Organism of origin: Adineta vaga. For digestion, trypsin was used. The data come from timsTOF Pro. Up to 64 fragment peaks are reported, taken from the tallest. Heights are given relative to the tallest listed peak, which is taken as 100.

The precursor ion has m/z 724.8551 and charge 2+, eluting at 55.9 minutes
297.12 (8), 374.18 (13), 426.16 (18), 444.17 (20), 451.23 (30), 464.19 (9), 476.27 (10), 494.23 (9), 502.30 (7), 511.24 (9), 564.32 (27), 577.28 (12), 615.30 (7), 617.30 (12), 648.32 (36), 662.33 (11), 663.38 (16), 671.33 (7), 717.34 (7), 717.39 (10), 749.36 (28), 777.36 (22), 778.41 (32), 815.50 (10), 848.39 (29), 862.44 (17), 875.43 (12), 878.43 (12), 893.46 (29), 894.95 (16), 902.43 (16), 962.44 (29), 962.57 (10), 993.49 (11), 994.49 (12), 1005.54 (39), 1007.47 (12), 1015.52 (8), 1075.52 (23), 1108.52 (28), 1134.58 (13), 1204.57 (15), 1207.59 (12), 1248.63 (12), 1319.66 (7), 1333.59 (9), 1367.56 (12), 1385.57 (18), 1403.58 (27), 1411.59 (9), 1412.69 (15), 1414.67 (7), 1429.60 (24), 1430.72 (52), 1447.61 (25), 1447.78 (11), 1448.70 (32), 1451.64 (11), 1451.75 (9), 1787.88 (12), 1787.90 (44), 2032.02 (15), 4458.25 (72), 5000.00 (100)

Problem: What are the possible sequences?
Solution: LMELNAEALEC(+57.02)R
Estimated probability: 90%
Lower-ranked matches: none close

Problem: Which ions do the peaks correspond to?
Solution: {"b3": 374.18, "y3": 464.19, "y4": 577.28, "y5": 648.32, "y6": 777.36, "y7": 848.39, "y8": 962.44, "y9": 1075.52, "y10": 1204.57}

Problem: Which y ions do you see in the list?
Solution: y3, y4, y5, y6, y7, y8, y9 and y10.